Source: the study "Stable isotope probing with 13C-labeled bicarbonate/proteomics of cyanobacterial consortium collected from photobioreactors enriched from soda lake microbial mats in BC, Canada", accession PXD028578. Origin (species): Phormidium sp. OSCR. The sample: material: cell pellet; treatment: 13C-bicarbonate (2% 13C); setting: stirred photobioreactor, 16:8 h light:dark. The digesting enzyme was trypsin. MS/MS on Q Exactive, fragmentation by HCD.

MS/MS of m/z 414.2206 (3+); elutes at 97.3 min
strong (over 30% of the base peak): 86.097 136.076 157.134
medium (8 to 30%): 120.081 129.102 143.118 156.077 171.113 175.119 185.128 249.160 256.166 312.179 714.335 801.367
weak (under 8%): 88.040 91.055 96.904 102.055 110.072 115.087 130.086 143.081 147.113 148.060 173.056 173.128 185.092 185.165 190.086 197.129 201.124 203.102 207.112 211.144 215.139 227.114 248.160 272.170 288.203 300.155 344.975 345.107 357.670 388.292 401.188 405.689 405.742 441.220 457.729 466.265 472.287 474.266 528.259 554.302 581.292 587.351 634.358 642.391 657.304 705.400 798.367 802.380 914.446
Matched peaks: 86.097 = immonium L/I; 102.055 = immonium E; 110.072 = immonium H; 115.087 = internal AA-CO; 143.081 = internal AA; 157.134 = a2; 173.128 = internal LS-CO; 175.119 = y1; 185.128 = b2; 201.124 = internal LS; 256.166 = b3; 312.179 = y2; 357.670 = y5^2+; 401.188 = y6^2+; 441.220 = y3; 457.729 = y7^2+; 554.302 = y4; 714.335 = y5; 801.367 = y6; 914.446 = y7
Best candidate: ALAALSC[Carbamidomethyl]LEHR 99%
Mods: carbamidomethylation on C7
Elemental formula: C52H89N17O16S
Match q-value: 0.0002